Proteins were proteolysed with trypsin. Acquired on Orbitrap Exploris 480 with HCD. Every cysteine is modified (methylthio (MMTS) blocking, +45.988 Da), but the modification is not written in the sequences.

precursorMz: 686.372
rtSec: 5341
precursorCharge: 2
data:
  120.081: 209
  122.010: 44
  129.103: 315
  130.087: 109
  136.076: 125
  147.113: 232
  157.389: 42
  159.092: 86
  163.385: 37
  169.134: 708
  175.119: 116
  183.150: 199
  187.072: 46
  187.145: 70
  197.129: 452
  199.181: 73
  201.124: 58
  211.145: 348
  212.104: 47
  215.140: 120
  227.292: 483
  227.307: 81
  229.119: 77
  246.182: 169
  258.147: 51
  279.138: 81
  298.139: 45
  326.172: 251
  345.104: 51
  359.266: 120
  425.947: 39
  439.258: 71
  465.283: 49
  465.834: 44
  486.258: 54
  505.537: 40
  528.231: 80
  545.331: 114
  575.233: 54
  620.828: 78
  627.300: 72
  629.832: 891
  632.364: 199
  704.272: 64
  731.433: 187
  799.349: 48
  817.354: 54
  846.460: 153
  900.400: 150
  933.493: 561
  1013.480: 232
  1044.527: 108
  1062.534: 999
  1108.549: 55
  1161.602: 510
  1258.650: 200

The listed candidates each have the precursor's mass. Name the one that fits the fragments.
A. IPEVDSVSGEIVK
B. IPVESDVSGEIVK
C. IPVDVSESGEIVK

Best fit: B

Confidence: almost certain, 99%
Annotated peaks: 129.103 (y(1)-H2O); 130.087 (y(1)-NH3); 147.113 (y(1)); 169.134 (int PV-CO); 183.150 (a(2)); 187.072 (int GE); 197.129 (int PV); 201.124 (int VE-CO); 211.145 (b(2)); 229.119 (int VE); 246.182 (y(2)); 326.172 (int PVE); 359.266 (y(3)); 439.258 (b(4)); 528.231 (int PVESD); 545.331 (y(5)); 620.828 (y(12)-H2O^2); 627.300 (int PVESDV); 629.832 (y(12)^2); 632.364 (y(6)); 731.433 (y(7)); 846.460 (y(8)); 933.493 (y(9)); 1013.480 (b(10)); 1044.527 (y(10)-H2O); 1062.534 (y(10)); 1108.549 (b(11)-H2O); 1161.602 (y(11)); 1258.650 (y(12))